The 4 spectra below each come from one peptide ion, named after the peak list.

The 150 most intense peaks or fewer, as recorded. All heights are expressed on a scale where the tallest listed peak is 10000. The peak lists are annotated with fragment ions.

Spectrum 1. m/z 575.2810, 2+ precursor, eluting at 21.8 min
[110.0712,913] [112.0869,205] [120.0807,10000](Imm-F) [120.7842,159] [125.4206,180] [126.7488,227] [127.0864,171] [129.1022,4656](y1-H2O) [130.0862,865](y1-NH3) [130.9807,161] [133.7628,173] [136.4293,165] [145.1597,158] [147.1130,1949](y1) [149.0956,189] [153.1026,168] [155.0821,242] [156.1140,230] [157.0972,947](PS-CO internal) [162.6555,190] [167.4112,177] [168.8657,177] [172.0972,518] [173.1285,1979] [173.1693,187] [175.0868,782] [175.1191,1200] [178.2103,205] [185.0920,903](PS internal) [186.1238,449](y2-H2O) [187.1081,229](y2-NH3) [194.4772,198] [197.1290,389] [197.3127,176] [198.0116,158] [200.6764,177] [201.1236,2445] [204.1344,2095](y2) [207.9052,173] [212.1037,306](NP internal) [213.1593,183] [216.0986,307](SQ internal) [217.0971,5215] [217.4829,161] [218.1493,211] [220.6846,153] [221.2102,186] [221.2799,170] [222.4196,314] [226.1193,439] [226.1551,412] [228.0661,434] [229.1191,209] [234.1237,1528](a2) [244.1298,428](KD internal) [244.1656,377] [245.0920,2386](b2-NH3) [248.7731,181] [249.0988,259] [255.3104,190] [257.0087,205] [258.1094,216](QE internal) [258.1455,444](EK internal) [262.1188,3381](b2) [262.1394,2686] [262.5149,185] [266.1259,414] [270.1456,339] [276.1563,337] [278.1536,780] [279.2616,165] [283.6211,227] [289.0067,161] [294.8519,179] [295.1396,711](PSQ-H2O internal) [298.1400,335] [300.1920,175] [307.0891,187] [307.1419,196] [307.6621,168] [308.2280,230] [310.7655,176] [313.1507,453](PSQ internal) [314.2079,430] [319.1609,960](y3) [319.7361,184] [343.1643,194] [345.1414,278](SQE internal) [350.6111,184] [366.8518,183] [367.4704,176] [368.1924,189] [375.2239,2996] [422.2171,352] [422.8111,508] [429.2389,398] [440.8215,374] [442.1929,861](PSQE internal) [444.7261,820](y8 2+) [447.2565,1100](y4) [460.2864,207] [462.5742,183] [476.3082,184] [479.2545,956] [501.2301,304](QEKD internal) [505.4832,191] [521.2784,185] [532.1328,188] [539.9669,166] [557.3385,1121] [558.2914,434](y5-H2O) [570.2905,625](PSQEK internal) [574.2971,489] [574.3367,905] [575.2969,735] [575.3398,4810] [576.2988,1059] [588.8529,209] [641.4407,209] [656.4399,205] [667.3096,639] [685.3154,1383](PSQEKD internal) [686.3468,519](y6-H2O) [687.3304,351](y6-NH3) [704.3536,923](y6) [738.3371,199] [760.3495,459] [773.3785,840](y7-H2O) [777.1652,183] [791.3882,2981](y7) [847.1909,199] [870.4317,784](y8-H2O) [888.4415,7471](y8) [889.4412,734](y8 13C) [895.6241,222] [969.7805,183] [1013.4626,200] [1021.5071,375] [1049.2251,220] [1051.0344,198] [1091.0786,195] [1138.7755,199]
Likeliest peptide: FNPSQEKDGK
Estimated confidence: confident
Modified residues: none | Backbone bonds with an ion: 7 of 9 | Protein: Chloride anion exchanger (SLC26A3, P40879) | Position in protein: 731-740 | Order not fixed by the main ion series: F1-N2, Q5-E6

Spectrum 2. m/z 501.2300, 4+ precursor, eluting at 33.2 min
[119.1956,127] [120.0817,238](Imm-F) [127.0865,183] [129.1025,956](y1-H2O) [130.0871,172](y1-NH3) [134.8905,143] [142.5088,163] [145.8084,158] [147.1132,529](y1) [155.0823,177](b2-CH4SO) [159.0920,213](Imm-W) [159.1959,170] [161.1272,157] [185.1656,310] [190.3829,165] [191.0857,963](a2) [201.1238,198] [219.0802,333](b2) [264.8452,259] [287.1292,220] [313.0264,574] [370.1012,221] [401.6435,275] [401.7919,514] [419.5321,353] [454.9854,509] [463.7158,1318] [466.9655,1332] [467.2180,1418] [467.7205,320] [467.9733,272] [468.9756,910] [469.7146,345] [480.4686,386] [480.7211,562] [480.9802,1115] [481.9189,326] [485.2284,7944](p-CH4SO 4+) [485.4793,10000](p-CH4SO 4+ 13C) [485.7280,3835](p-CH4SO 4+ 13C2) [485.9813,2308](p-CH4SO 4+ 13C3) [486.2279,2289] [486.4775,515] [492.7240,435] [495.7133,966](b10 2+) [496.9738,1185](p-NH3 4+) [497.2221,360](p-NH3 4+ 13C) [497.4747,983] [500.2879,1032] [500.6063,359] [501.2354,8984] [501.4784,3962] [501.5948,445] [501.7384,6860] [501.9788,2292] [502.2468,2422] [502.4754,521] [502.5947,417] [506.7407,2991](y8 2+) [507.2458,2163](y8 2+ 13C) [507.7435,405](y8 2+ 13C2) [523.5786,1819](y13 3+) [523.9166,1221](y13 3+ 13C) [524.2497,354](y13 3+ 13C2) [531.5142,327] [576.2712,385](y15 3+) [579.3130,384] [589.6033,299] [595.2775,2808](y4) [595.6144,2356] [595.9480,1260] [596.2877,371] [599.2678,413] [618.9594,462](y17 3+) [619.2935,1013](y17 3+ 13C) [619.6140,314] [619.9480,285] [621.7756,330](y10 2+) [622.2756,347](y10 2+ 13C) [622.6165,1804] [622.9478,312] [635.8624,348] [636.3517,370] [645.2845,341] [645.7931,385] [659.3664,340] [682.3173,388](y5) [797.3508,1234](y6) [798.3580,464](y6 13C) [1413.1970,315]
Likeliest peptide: M[Oxidation]AGASPTKDDSKDSDFWK
Estimated confidence: confident
Modified residues: oxidation on M1 | Backbone bonds with an ion: 10 of 17 | Protein: Protein OS-9 (OS9, Q13438) | Position in protein: 296-313 | Order not fixed by the main ion series: A4-S5, P6-K8, S11-K12, D15-W17

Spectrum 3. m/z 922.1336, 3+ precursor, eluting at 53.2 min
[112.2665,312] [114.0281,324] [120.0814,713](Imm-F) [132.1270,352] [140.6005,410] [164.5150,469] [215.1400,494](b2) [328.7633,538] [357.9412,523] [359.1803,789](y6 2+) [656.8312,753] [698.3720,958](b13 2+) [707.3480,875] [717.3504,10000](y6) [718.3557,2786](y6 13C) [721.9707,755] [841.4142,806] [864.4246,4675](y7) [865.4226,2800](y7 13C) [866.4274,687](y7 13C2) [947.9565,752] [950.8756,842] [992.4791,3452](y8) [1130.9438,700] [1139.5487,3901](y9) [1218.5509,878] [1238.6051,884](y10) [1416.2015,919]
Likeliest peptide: LTPEEDGVKVDVIMVFQFPSTEQR
Estimated confidence: fairly confident
Modified residues: none | Backbone bonds with an ion: 7 of 23 | Protein: Transmembrane protease serine 11A (TMPRSS11A, Q6ZMR5) | Position in protein: 106-129 | Order not fixed by the main ion series: L1-T2, P3-I13, P19-R24

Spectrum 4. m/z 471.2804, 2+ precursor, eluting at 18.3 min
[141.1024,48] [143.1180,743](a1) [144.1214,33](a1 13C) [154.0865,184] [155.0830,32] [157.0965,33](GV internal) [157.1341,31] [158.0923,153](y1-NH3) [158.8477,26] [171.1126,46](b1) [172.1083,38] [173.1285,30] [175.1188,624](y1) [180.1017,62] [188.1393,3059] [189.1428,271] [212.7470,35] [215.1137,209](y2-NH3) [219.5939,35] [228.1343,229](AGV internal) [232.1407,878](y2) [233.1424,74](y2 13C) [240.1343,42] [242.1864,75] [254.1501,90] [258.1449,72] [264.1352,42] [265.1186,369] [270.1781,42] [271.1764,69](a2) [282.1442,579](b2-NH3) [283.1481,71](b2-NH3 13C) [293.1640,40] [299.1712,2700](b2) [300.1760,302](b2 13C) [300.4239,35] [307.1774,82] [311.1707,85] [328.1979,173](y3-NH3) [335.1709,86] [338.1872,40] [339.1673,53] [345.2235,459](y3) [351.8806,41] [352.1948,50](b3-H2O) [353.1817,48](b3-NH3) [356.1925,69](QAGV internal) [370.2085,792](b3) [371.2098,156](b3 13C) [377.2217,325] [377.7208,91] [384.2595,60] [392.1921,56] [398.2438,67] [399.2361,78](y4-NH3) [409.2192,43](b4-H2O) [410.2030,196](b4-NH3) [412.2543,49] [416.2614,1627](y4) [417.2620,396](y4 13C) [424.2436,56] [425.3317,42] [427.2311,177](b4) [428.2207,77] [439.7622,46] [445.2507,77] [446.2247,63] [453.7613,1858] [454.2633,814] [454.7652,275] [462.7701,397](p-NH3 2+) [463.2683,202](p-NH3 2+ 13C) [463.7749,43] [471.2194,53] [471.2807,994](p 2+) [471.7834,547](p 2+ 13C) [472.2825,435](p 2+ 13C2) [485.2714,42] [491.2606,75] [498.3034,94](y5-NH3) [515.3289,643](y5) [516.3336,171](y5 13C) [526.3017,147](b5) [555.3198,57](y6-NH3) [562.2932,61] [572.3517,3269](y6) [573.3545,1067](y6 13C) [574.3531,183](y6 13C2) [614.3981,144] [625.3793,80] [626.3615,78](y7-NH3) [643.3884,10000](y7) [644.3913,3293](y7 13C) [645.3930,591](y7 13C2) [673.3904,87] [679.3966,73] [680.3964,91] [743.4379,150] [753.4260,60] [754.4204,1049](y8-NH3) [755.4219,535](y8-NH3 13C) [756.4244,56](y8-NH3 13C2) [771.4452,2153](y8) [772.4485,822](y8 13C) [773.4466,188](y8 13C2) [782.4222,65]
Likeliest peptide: [Acetyl]-KQAGVAIGR
Estimated confidence: confident
Modified residues: acetylation on the N-terminus | Backbone bonds with an ion: 8 of 8 | Protein: PHD finger-like domain-containing protein 5A (PHF5A, Q7RTV0) | Position in protein: 13-21 | Order not fixed by the main ion series: none

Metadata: In terms of species, the sample is from Homo sapiens. enzyme=trypsin. How were the ions fragmented? By HCD.